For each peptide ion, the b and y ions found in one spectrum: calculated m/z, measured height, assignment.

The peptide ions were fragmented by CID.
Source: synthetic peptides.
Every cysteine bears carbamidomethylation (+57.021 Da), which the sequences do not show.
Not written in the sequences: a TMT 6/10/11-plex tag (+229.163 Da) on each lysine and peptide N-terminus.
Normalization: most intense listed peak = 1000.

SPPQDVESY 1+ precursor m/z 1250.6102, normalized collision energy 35
639.37;20 b4
754.39;340 b5
837.36;40 y7
853.46;90 b6
934.42;1000 y8
982.50;190 b7
1069.54;100 b8

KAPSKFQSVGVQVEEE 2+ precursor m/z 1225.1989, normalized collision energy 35
505.21;10 y4
587.43;260 b1
633.27;20 y5
658.47;180 b2
732.34;20 y6
781.49;290 b8(2+)
789.36;30 y7
831.02;380 b9(2+)
842.55;30 b4
859.53;510 b10(2+)
888.43;30 y8
896.47;30 y14(2+)
909.07;600 b11(2+)
973.10;1000 b12(2+)
975.46;50 y9
1022.63;480 b13(2+)
1087.15;850 b14(2+)
1103.52;10 y10
1151.67;560 b15(2+)
1199.81;100 b5
1346.88;100 b6
1474.93;170 b7
1561.97;70 b8
1607.85;30 y12
1661.04;130 b9
1694.88;20 y13
1718.06;40 b10
1791.93;150 y14
1817.13;80 b11
1862.97;110 y15

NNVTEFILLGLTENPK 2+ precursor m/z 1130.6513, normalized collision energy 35
344.21;80 b1
376.28;180 y1
458.26;170 b2
473.33;680 y2
557.32;150 b3
587.37;240 y3
658.37;110 b4
663.91;20 y10(2+)
716.41;110 y4
787.41;360 b5
817.46;350 y5
902.03;10 y14(2+)
930.55;200 y6
934.48;630 b6
959.05;30 y15(2+)
987.57;1000 y7
1047.57;860 b7
1100.65;490 y8
1160.65;750 b8
1213.74;520 y9
1273.74;720 b9
1326.82;200 y10
1330.76;250 b10
1443.84;180 b11
1473.89;220 y11
1544.89;70 b12
1602.93;80 y12
1673.93;90 b13
1703.98;140 y13
1787.97;220 b14
1803.05;20 y14
1885.03;20 b15
1917.09;30 y15